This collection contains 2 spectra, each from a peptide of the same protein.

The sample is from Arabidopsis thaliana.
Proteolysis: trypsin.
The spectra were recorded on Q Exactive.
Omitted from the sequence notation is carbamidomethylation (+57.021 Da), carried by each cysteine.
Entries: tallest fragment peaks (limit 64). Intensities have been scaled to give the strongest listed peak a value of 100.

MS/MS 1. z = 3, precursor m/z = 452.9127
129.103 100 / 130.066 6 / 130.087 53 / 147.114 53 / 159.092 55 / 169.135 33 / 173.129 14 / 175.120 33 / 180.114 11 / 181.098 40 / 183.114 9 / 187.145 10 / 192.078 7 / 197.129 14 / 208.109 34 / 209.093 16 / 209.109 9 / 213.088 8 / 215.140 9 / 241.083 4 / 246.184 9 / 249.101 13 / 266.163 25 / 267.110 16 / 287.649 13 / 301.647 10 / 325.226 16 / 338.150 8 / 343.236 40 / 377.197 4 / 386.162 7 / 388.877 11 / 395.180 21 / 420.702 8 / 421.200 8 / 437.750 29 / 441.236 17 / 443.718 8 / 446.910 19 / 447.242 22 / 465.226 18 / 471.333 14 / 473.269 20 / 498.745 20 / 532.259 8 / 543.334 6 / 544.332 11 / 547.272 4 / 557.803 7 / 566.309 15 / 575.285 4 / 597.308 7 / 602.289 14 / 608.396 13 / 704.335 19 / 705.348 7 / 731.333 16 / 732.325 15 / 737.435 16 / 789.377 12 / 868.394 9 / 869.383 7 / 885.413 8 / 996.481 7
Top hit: QPWAHEHKPVK
Certainty: very high, 99%
Runners-up: n/a
Labelled peaks:
129.103 100 [y1-H2O] / 130.066 6 [unassigned] / 130.087 53 [y1-NH3] / 147.114 53 [y1] / 159.092 55 [imm W] / 169.135 33 [internal-PV-CO] / 173.129 14 [unassigned] / 175.120 33 [unassigned] / 180.114 11 [unassigned] / 181.098 40 [unassigned] / 183.114 9 [unassigned] / 187.145 10 [unassigned] / 192.078 7 [unassigned] / 197.129 14 [internal-PV] / 208.109 34 [b2-H2O] / 209.093 16 [b2-NH3] / 209.109 9 [unassigned] / 213.088 8 [unassigned] / 215.140 9 [unassigned] / 241.083 4 [unassigned] / 246.184 9 [y2] / 249.101 13 [internal-HE-H2O] / 266.163 25 [internal-HK] / 267.110 16 [internal-HE] / 287.649 13 [unassigned] / 301.647 10 [b5-H2O^2] / 325.226 16 [y3-H2O] / 338.150 8 [internal-AHE] / 343.236 40 [y3] / 377.197 4 [unassigned] / 386.162 7 [unassigned] / 388.877 11 [unassigned] / 395.180 21 [unassigned] / 420.702 8 [unassigned] / 421.200 8 [unassigned] / 437.750 29 [y7^2] / 441.236 17 [unassigned] / 443.718 8 [unassigned] / 446.910 19 [precursor-H2O^3] / 447.242 22 [precursor-NH3^3] / 465.226 18 [b4-H2O] / 471.333 14 [y4] / 473.269 20 [y8^2] / 498.745 20 [b8-H2O^2] / 532.259 8 [unassigned] / 543.334 6 [unassigned] / 544.332 11 [unassigned] / 547.272 4 [b9-H2O^2] / 557.803 7 [y9-NH3^2] / 566.309 15 [y9^2] / 575.285 4 [unassigned] / 597.308 7 [b10-NH3^2] / 602.289 14 [b5-H2O] / 608.396 13 [y5] / 704.335 19 [unassigned] / 705.348 7 [unassigned] / 731.333 16 [b6-H2O] / 732.325 15 [unassigned] / 737.435 16 [y6] / 789.377 12 [unassigned] / 868.394 9 [b7-H2O] / 869.383 7 [b7-NH3] / 885.413 8 [unassigned] / 996.481 7 [b8-H2O]

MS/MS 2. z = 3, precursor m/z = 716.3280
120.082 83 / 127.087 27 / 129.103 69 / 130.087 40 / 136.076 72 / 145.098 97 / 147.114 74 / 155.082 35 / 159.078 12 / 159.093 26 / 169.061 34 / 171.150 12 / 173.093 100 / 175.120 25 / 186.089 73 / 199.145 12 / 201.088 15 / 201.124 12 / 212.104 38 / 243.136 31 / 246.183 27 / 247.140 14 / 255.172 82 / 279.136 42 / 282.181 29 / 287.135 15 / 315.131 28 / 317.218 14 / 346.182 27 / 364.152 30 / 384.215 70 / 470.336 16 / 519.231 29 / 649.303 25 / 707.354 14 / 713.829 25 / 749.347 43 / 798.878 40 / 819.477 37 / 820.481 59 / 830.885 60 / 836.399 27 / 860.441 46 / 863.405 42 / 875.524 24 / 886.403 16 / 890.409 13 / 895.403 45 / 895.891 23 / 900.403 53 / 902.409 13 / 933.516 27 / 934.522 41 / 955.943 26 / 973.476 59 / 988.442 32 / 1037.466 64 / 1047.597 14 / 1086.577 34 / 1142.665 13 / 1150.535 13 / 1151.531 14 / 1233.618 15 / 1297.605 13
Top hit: ATGQEYAEFLHEFM[+15.9949]CAVK
Certainty: very high, 99%
Runners-up: n/a
Labelled peaks:
120.082 83 [imm F] / 127.087 27 [unassigned] / 129.103 69 [y1-H2O] / 130.087 40 [y1-NH3] / 136.076 72 [imm Y] / 145.098 97 [a2] / 147.114 74 [y1] / 155.082 35 [b2-H2O] / 159.078 12 [internal-TG] / 159.093 26 [unassigned] / 169.061 34 [unassigned] / 171.150 12 [unassigned] / 173.093 100 [b2] / 175.120 25 [unassigned] / 186.089 73 [internal-GQ] / 199.145 12 [unassigned] / 201.088 15 [internal-AE] / 201.124 12 [unassigned] / 212.104 38 [b3-H2O] / 243.136 31 [unassigned] / 246.183 27 [y2] / 247.140 14 [unassigned] / 255.172 82 [unassigned] / 279.136 42 [unassigned] / 282.181 29 [unassigned] / 287.135 15 [internal-TGQ] / 315.131 28 [internal-GQE] / 317.218 14 [y3] / 346.182 27 [unassigned] / 364.152 30 [internal-EYA] / 384.215 70 [unassigned] / 470.336 16 [unassigned] / 519.231 29 [y8^2] / 649.303 25 [y10^2] / 707.354 14 [y6-CH4SO] / 713.829 25 [y11^2] / 749.347 43 [y12^2] / 798.878 40 [y13-CH4SO^2] / 819.477 37 [unassigned] / 820.481 59 [unassigned] / 830.885 60 [y13^2] / 836.399 27 [y7-CH4SO] / 860.441 46 [unassigned] / 863.405 42 [y14-CH4SO^2] / 875.524 24 [unassigned] / 886.403 16 [y14-H2O^2] / 890.409 13 [unassigned] / 895.403 45 [y14^2] / 895.891 23 [unassigned] / 900.403 53 [y7] / 902.409 13 [unassigned] / 933.516 27 [unassigned] / 934.522 41 [unassigned] / 955.943 26 [unassigned] / 973.476 59 [unassigned] / 988.442 32 [unassigned] / 1037.466 64 [y8] / 1047.597 14 [unassigned] / 1086.577 34 [unassigned] / 1142.665 13 [unassigned] / 1150.535 13 [y9] / 1151.531 14 [y9 isotope] / 1233.618 15 [y10-CH4SO] / 1297.605 13 [y10]

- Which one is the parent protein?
  NADP-dependent malic enzyme 2 (NADP-ME2, Q9LYG3).

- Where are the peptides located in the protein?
  ATGQEYAEFLHEFMCAVK (250-267), QPWAHEHKPVK (388-398).

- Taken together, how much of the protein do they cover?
  Covered residues: 29/588 (5%).